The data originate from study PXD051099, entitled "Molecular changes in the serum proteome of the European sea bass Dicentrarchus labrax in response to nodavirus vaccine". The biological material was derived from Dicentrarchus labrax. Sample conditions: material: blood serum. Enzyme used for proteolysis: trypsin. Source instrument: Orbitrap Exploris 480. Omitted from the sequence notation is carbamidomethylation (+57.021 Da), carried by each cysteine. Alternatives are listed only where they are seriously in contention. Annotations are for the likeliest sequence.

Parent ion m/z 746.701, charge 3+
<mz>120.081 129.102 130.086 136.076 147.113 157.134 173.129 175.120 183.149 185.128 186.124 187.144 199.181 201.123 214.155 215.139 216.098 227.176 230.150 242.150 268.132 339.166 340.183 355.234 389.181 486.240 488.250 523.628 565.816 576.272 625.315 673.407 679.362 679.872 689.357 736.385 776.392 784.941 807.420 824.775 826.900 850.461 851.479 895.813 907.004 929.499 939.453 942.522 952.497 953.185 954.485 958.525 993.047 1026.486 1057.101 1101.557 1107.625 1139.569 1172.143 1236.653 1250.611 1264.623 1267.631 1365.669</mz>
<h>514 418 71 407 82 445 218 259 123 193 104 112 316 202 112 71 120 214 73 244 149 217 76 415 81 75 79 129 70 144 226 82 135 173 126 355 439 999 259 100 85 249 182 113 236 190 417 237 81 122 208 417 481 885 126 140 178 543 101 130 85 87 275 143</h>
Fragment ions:
175.120  y1 +R
679.362  y5
340.183  y5++
736.385  y6 +G
807.420  y7 +A
954.485  y8 +F
1101.557  y9 +F
1264.623  y10 +Y
1365.669  y11 +T
185.128  b2 +AI
157.134  a2
120.081  imm F
136.076  imm Y
Proposed sequence: AITTDDAGKTYFFAGPIYMR, probable
Molecular formula: C103H152N24O30S | Calculated monoisotopic mass: 2237.0827 Da | Intensity explained: 22% | Cleavages seen: 9 of 19